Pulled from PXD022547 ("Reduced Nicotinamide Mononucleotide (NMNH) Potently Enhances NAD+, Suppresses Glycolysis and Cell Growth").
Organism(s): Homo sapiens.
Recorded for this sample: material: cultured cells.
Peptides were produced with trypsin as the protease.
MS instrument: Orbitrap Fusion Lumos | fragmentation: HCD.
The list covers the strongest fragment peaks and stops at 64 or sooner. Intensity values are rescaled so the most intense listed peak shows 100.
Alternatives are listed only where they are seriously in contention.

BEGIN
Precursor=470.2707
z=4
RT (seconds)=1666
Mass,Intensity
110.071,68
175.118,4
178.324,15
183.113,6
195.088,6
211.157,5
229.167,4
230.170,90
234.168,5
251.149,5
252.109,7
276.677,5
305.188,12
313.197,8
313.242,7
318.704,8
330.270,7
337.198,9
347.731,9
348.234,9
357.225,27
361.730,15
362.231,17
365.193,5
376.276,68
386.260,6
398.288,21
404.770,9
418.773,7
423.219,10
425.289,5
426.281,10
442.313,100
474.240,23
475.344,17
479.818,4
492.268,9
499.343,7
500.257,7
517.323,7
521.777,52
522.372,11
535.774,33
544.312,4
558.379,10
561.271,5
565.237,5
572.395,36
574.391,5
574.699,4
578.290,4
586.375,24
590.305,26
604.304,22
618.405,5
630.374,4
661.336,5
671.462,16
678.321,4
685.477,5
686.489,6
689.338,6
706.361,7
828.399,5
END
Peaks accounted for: imm H at 110.071 | tag ion at 230.170 | y1 at 376.276 | y5++ at 404.770 | b5++ at 423.219 | b2 at 474.240 | y2 at 475.344 | b7++ at 500.257 | y8++ at 517.323 | b8++ at 535.774 | y3 at 558.379 | b3 at 561.271 | b9++ at 604.304 | y4 at 671.462 | b5-NH3 at 828.399
Candidates: {"[TMT6plex]-EDSQRPGAHLT[Dehydrated]VK[TMT6plex]": "strong, 90%"}
PTMs: a TMT 6/10/11-plex tag on the N-terminus, dehydration on T11 and a TMT 6/10/11-plex tag on K13 | Calculated monoisotopic mass: 1877.0525 Da | Bonds covered: 9 of 12 | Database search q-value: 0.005 | Observed mass: 1877.054 Da